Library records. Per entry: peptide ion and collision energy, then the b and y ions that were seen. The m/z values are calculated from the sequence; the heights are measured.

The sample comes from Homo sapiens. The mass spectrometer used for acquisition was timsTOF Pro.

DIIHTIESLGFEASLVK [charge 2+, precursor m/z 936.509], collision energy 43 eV
446.2973 720 [y4] | 479.2613 603 [b4] | 517.3344 756 [y5] | 580.3090 486 [b5] | 646.3770 999 [y6] | 793.4454 414 [y7] | 822.4356 477 [b7] | 850.4669 675 [y8] | 909.4677 522 [b8] | 963.5510 189 [y9]
1050.5830 477 [y10] | 1079.5731 657 [b10] | 1179.6256 855 [y11] | 1226.6416 504 [b11] | 1393.7573 567 [y13]

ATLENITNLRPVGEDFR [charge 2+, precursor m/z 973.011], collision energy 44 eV
322.1874 999 [y2] | 415.2187 399 [b4] | 437.2143 244 [y3] | 529.2617 654 [b5] | 566.2569 571 [y4] | 819.3995 553 [y7] | 975.5007 850 [y8]

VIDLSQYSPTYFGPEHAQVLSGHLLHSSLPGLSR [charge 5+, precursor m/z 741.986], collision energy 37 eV
328.1867 565 [b3] | 432.2565 212 [y4] | 528.3028 282 [b5] | 529.3093 999 [y5] | 533.8038 580 [y10 2+] | 642.3933 515 [y6] | 656.3614 282 [b6] | 658.8753 651 [y12 2+] | 729.4254 394 [y7] | 730.9020 696 [y14 2+]
787.4441 525 [y15 2+] | 816.4574 429 [y8] | 819.4247 262 [b7] | 836.9783 257 [y16 2+] | 906.4567 515 [b8] | 936.5261 323 [y18 2+] | 953.5163 192 [y9] | 1005.0556 600 [y19 2+] | 1066.6003 308 [y10] | 1069.5769 272 [y20 2+]
1104.5571 101 [b10] | 1146.6140 464 [y22 2+] | 1220.1482 464 [y23 2+] | 1267.6205 419 [b11]

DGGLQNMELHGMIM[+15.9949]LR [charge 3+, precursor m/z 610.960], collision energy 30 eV
437.2253 687 [y7 2+] | 548.3225 365 [y4] | 558.2886 999 [y9 2+] | 623.8089 460 [y10 2+] | 679.3630 259 [y5] | 680.8303 941 [y11 2+] | 736.3844 322 [y6] | 744.8596 772 [y12 2+] | 801.4017 507 [y13 2+] | 829.9124 481 [y14 2+]
873.4434 449 [y7] | 1115.5699 248 [y9]

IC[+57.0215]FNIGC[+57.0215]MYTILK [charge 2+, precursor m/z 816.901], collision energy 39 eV
260.1969 458 [y2] | 274.1220 473 [b2] | 373.2809 510 [y3] | 421.1904 276 [b3] | 474.3286 520 [y4] | 535.2333 718 [b4] | 637.3920 708 [y5] | 648.3174 427 [b5] | 768.4324 411 [y6] | 928.4631 364 [y7]
985.4846 999 [y8] | 1098.5686 312 [y9] | 1212.6116 603 [y10] | 1359.6799 427 [y11]

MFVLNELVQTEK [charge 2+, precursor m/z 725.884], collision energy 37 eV
279.1162 672 [b2] | 377.2031 682 [y3] | 378.1846 999 [b3] | 491.2686 283 [b4] | 505.2617 400 [y4] | 604.3301 433 [y5] | 717.4141 599 [y6] | 734.3542 416 [b6] | 846.4567 555 [y7] | 960.4996 339 [y8]
1073.5837 588 [y9] | 1074.5652 328 [b9] | 1172.6521 355 [y10]